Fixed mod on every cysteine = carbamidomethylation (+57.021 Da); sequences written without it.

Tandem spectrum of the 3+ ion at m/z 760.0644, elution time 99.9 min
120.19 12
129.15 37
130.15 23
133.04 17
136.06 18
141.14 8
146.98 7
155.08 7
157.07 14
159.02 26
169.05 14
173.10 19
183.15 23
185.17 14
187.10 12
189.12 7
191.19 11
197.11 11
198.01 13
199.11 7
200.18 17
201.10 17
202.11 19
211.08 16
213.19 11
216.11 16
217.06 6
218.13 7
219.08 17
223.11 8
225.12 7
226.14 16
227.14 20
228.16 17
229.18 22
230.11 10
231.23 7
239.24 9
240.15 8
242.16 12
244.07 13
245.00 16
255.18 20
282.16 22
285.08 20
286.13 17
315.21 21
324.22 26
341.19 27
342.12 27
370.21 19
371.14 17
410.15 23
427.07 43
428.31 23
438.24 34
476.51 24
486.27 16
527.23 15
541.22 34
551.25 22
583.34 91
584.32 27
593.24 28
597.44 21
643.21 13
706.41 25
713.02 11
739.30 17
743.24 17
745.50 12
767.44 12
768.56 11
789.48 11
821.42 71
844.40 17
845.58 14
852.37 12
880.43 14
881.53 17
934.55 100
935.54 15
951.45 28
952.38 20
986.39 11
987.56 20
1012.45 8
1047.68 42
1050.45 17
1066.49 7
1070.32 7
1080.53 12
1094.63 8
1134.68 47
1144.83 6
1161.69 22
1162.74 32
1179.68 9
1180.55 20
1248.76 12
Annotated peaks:
- 120.19: immonium F
- 129.15: y1-H2O
- 146.98: y1
- 169.05: a2
- 197.11: b2
- 242.16: y2-H2O
- 476.51: b8(2+)
- 486.27: y4
- 583.34: y5
- 584.32: y5 13C
- 743.24: y6
- 844.40: y7
- 951.45: b8
- 952.38: b8 13C
- 986.39: y9
- 1050.45: b9
- 1066.49: b19(2+)
- 1179.68: b10
Candidate: VPFLDHELVELAATCPPELK - 99%
Modified residues: only the fixed ones
Mass error: -0.1 ppm
Matched intensity: 20%
Bonds covered: 10 of 19
From protein: asparagine synthase (glutamine-hydrolyzing) (MSMEI_2532, I7FBU9)
Position in protein: 478-497
Organism: Mycolicibacterium smegmatis
Order taken from the database: V1-P2, F3-L8, P17-L19

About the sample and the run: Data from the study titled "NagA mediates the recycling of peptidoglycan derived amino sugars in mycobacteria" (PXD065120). Organism: Mycolicibacterium smegmatis. Experimental condition: material: whole cells; medium: Middlebrook 7H9; time: mid-exponential phase (OD600 0.8); genotype: nagA deletion mutant. Protein cleavage by trypsin. The mass spectrometer used for acquisition was Orbitrap Fusion. Expect fragment mass errors of up to 0.5 m/z.